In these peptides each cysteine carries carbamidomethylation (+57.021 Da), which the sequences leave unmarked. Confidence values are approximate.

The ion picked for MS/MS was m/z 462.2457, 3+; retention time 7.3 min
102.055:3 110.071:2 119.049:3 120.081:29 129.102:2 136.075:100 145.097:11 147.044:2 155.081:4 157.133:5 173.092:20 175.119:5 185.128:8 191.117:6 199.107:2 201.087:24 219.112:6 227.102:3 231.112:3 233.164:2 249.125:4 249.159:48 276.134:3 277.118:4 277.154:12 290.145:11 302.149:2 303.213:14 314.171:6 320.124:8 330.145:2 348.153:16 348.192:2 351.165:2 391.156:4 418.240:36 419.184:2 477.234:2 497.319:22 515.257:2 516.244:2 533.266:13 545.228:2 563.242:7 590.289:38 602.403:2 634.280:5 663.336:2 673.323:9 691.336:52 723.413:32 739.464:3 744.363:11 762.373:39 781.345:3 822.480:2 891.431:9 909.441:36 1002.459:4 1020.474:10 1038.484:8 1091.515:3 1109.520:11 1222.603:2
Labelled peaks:
175.119 → y1+ +R
303.213 → y2+ +K
497.319 → y4+ +PP
249.159 → y4++
723.413 → y6+ +PE
822.480 → y7+ +V
173.092 → b2+ +TA
563.242 → b6+
155.081 → b2-H2O+
145.097 → a2+
276.134 → int. GFA
320.124 → int. DGF
102.055 → E immonium
120.081 → F immonium
Rank 1: TADGFAVPEPPKR
Confidence in the match: firm, 99%
Chemical formula: C62H97N17O19
Theoretical neutral mass: 1383.7147 Da
Error: +0.4 ppm
Residues whose order the peaks leave open: T1-A2, D3-A6, P8-E9

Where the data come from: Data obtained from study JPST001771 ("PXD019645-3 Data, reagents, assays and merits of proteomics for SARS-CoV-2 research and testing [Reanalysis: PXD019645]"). Sample conditions: material: cells. The digesting enzyme was trypsin. The instrument in this experiment was Orbitrap Fusion Lumos.